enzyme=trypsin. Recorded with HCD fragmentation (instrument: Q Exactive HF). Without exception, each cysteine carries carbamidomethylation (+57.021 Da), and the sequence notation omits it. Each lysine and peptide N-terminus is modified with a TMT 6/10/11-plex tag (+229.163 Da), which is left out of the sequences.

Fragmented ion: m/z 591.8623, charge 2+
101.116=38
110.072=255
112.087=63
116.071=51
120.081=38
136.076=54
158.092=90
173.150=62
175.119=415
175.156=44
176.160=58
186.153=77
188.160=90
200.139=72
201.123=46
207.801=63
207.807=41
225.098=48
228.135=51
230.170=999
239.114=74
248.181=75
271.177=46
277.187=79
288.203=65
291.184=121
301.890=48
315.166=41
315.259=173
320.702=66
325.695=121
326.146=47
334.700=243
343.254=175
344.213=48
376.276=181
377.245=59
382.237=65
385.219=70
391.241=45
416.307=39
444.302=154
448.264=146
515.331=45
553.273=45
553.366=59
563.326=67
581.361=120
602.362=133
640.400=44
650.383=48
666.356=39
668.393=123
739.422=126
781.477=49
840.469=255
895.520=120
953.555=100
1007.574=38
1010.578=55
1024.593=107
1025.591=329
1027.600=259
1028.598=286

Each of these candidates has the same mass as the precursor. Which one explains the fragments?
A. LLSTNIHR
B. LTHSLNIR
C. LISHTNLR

Option: B; peptide: LTHSLNIR.

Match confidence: very strong
Interpreted peaks: tag ion = 230.17, y1 = 175.12, immonium H = 110.07, y7 = 840.47, b4^2 = 334.70, b1 = 343.25, a1 = 315.26, b2 = 444.30, b6^2 = 448.26, y5 = 602.36, y6 = 739.42, b4 = 668.39, b4-H2O^2 = 325.70, b3 = 581.36, b6 = 895.52, y1-NH3 = 158.09, int(TH) = 239.11, int(LN-CO) = 200.14, y3-NH3 = 385.22, y2 = 288.20, b5-H2O^2 = 382.24, immonium R-NH3 = 112.09, a3 = 553.37, int(LN) = 228.14, b5 = 781.48, int(HS) = 225.10, b4-H2O = 650.38, int(THS) = 326.15, int(SL) = 201.12, y2-NH3 = 271.18, y4 = 515.33, b5^2 = 391.24, a4 = 640.40, int(SLN) = 315.17, a2 = 416.31